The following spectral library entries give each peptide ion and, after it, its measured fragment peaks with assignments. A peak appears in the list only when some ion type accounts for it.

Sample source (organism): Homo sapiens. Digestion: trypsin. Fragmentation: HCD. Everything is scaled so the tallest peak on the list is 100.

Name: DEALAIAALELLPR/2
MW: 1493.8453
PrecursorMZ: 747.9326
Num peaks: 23
175.118 16 y1+
185.128 8 int AL
217.081 13 a2+
245.076 79 b2+
256.165 8 int ALA
272.171 61 y2+
314.172 5 int EAL
316.113 100 b3+
327.202 5 int AIAA
385.208 6 int EALA
385.252 29 y3+
401.203 7 a4+
429.197 24 b4+
482.224 8 b5-H2O+
498.340 17 y4+
500.232 41 b5+
627.379 19 y5+
740.465 25 y6+
755.385 6 b8+
811.499 41 y7+
882.541 86 y8+
995.623 61 y9+
1066.659 63 y10+
Confidence: 99%